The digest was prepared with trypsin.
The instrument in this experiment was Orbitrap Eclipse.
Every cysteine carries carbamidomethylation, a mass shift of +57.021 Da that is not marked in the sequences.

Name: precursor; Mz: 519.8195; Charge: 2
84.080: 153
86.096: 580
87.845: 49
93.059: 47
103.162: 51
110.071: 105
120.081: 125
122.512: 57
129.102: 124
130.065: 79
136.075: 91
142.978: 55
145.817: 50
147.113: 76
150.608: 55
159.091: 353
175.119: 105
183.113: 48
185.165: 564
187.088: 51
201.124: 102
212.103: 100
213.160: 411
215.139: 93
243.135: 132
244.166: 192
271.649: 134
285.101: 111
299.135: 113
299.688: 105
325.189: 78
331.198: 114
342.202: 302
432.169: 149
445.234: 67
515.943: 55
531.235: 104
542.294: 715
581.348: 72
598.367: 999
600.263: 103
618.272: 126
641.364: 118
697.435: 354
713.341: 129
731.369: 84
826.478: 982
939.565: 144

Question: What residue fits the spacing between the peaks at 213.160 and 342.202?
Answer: The spacing of 129.042 matches glutamate (E), whose residue mass is 129.043.

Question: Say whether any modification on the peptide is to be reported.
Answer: No, nothing to report.

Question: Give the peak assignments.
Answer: 175.119 [y_1 +R]; 598.367 [y_5]; 299.688 [y_5++]; 697.435 [y_6 +V]; 826.478 [y_7 +E]; 939.565 [y_8 +L]; 213.160 [b_2 +VL]; 342.202 [b_3 +E]; 185.165 [a_2]; 212.103 [internal PN]; 215.139 [internal LE-CO]; 243.135 [internal LE]; 325.189 [internal PNI]; 86.096 [Imm-L/I]

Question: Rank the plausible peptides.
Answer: VLEVPNIVR
Conf.: high, 99%
Further peaks fit a co-eluting peptide: M[Oxidation]HFVSLWVPNSPK [z=3] - 147.113 [y_1]; 244.166 [y_2]; 285.101 [b_2]; 331.198 [y_3]; 432.169 [b_3]; 531.235 [b_4]; 542.294 [y_5]; 618.272 [b_5]; 641.364 [y_6]